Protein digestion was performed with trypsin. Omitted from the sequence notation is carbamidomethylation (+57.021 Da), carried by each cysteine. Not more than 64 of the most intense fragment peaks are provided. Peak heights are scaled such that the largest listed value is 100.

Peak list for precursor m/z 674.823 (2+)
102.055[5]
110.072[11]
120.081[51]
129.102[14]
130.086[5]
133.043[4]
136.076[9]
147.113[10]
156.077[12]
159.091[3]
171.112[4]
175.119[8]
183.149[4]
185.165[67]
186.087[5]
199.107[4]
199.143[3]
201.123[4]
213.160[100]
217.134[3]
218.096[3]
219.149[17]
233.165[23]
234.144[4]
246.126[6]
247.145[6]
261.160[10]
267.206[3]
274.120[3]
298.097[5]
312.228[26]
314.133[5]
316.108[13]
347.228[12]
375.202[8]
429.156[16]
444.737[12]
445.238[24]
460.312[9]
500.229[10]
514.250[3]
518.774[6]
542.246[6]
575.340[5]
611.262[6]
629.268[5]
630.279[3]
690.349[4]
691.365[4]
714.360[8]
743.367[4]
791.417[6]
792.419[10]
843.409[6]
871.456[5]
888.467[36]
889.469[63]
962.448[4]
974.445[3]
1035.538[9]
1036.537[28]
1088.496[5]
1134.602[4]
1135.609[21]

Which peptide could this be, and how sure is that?
FLNMETIALCH [firm, 99%]

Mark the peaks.
102.055 = imm(E) | 110.072 = imm(H) | 120.081 = imm(F) | 133.043 = imm(C(cam)) | 156.077 = y1 | 233.165 = a2 | 261.160 = b2 | 298.097 = y2-H2O | 316.108 = y2 | 375.202 = b3 | 500.229 = y4 | 714.360 = y6 | 843.409 = y7 | 974.445 = y8 | 1088.496 = y9
Further peaks fit a co-eluting peptide: LVVFPTDDISLK/2 at m/z 673.88, with 147.113 = y1 | 213.160 = b2 | 312.228 = b3 | 347.228 = y3 | 460.312 = y4 | 575.340 = y5 | 791.417 = y7 | 888.467 = y8 | 1035.538 = y9 | 1134.602 = y10